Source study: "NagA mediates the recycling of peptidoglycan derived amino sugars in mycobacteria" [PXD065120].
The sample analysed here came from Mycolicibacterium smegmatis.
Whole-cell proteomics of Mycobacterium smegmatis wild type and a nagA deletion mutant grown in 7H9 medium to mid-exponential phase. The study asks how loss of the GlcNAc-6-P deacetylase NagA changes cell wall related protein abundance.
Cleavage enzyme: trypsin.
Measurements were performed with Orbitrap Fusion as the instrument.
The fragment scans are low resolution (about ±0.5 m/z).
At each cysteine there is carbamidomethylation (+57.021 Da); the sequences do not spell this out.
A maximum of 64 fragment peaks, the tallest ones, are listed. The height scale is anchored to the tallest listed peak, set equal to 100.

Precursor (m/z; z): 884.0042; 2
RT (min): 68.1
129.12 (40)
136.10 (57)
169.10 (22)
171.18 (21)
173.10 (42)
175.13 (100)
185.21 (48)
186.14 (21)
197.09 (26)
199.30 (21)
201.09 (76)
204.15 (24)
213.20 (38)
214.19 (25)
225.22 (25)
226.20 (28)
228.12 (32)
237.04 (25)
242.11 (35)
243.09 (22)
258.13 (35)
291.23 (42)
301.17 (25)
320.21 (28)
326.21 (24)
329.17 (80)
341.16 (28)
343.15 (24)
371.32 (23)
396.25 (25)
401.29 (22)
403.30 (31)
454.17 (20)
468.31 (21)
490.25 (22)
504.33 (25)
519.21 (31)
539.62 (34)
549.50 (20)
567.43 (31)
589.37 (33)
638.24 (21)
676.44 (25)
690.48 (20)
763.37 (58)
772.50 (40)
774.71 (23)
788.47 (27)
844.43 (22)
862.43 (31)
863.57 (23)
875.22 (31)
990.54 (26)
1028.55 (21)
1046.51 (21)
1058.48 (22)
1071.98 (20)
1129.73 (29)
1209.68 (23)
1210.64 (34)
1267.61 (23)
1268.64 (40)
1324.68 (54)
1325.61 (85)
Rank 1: KPVLEAAVAAQAVLDSGK
Reliability: 90%
Molecular formula: C78H135N21O25; Theoretical neutral mass: 1765.9938 Da; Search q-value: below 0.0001; Protein's organism: Mycolicibacterium smegmatis
Fragment matches: 129.12 -> y1-H2O, 204.15 -> y2, 226.20 -> b2, 291.23 -> y3, 519.21 -> y5, 549.50 -> b5-H2O, 567.43 -> b5, 638.24 -> b6, 875.22 -> parent-H2O(2+), 1058.48 -> y11, 1129.73 -> y12